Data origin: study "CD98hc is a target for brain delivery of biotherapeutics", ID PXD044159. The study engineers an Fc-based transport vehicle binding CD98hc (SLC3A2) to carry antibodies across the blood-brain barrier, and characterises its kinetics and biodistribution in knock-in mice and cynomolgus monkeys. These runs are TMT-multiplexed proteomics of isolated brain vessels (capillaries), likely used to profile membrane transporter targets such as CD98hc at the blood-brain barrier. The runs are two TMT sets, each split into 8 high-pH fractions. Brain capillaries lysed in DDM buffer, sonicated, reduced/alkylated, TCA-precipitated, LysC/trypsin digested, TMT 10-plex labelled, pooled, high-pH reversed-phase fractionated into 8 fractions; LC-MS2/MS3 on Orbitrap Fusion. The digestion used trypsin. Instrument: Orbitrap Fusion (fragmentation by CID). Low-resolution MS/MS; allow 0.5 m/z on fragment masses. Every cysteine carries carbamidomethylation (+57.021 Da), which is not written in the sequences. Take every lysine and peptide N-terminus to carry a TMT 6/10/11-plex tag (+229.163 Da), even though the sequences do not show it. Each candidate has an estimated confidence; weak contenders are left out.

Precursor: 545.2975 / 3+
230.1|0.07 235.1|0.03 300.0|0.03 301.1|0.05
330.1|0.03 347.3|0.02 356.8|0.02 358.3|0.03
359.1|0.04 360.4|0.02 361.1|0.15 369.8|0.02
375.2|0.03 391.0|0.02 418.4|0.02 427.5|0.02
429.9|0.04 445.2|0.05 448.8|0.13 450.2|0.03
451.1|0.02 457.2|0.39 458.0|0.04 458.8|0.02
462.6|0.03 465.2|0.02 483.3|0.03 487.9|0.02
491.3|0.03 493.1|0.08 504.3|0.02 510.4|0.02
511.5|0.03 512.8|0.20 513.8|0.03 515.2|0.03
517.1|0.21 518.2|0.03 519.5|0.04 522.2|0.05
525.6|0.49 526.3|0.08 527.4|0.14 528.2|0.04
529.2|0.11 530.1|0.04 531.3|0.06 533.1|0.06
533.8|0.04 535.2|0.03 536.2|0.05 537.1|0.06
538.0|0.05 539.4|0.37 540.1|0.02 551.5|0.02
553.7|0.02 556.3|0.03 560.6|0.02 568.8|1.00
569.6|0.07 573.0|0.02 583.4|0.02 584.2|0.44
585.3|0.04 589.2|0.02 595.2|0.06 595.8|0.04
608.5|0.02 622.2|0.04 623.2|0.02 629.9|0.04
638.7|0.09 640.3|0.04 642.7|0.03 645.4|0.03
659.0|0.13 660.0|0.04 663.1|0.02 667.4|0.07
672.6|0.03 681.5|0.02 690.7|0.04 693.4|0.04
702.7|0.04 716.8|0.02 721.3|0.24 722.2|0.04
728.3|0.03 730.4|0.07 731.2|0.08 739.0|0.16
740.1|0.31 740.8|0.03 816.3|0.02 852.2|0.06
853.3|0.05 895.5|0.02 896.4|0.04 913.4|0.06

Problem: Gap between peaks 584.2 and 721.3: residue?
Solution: The gap amounts to 137.1; the matching residue is histidine (H) at residue mass 137.1.

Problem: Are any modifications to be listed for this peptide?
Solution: No modification to report.

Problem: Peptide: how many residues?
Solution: Its length is 13 residues.

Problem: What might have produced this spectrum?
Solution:
1) AGPEHPAMVRPSR, confident, 99%

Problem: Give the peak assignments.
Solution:
525.6: y9 2+
584.2: b4
457.2: y8 2+
539.4: precursor-H2O 3+
721.3: b5
517.1: y9-H2O 2+ or y9-NH3 2+
361.1: b5 2+
638.7: b10 2+ or y11 2+
301.1: b1
722.2: b5 iso1
585.3: b4 iso1
358.3: b2

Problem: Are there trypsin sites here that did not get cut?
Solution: No site was missed.

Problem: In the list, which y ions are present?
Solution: y8 and y9.